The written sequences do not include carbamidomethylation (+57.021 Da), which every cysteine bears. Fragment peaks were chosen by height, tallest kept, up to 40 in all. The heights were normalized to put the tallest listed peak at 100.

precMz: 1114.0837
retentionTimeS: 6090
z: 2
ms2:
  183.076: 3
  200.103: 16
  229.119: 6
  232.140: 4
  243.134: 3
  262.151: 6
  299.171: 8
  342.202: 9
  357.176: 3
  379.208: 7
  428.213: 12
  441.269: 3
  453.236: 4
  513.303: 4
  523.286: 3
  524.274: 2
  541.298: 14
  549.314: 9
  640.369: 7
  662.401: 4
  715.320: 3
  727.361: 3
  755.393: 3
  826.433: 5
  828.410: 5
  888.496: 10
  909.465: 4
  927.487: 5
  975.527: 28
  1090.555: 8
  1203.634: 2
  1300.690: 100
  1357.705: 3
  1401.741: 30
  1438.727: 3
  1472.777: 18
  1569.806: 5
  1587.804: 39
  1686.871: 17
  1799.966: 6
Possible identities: {"AQVELVDATPIDSPDIGIFAR": "99%"}
Modified residues: none | Chemical formula: C99H159N25O33 | Mass error: -0.2 ppm | Share of listed intensity explained: 88% | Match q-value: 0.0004 | Stretches of unproven order: A1-Q2, P14-R21
Annotated peaks: [(183.08, "b2-NH3"), (200.10, "b2"), (229.12, "int VE"), (243.13, "int EL"), (299.17, "b3"), (342.20, "int VEL"), (357.18, "int QVE"), (428.21, "b4"), (441.27, "int VELV"), (513.30, "a5"), (523.29, "b5-H2O"), (524.27, "b5-NH3"), (541.30, "b5"), (640.37, "b6"), (755.39, "b7"), (826.43, "b8"), (888.50, "y8"), (909.47, "b9-H2O"), (927.49, "b9"), (975.53, "y9"), (1090.56, "y10"), (1203.63, "y11"), (1300.69, "y12"), (1401.74, "y13"), (1472.78, "y14"), (1569.81, "y15-H2O"), (1587.80, "y15"), (1686.87, "y16"), (1799.97, "y17")]

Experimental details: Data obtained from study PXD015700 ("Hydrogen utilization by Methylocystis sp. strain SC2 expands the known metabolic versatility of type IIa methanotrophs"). The analysed material came from Methylocystis hydrogenophila. Sample details: strain: SC2; material: cells. The protein sample was treated with trypsin for digestion. Measured on Q Exactive.